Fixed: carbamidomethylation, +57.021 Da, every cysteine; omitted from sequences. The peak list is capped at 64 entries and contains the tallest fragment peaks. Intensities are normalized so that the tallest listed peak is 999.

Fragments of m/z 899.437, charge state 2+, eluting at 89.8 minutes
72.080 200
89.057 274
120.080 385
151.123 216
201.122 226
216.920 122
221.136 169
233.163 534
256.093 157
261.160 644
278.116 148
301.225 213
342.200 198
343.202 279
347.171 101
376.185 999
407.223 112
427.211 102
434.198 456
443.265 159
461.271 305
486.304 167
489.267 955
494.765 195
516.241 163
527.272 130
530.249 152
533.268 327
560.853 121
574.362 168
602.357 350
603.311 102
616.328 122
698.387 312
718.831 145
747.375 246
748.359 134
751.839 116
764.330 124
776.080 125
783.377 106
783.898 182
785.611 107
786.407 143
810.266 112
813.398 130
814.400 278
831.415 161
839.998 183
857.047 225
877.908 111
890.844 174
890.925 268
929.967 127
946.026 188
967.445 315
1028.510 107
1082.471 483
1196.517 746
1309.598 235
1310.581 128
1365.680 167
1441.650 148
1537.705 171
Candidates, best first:
#1 FLDLINDGYDVVSGDR | high
Modifications: none
Share of listed intensity explained: 59%
Backbone bonds with an ion: 9 of 15
Taxon: Haloferax mediterranei
Labelled peaks: 72.080 imm V, 120.080 imm F, 233.163 a2, 261.160 b2, 342.200 internal LDL, 347.171 y3, 376.185 b3, 434.198 y4, 461.271 a4, 489.267 b4, 516.241 y5-NH3, 533.268 y5, 574.362 a5, 602.357 b5, 698.387 b6-H2O, 813.398 b7-H2O, 814.400 b7-NH3, 831.415 b7, 890.925 parent-NH3(2+), 967.445 y9, 1082.471 y10, 1196.517 y11, 1309.598 y12, 1537.705 y14

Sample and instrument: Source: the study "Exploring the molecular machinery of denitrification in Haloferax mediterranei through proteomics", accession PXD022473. The sample comes from Haloferax mediterranei ATCC 33500. Conditions of this sample: strain: R-4 (ATCC 33500); material: membrane fraction (detergent micelles); genotype: wild type; treatment: anaerobic with 50 mM nitrate (denitrifying); time: 6 days anaerobic incubation; medium: 20% salt water with 0.5% yeast extract; extract: Triton X-100 solubilised membrane proteins; method: reversed-phase peptide LC, positive ESI QTOF, Auto MS/MS. Digested with trypsin. Precursor fragmentation: CID.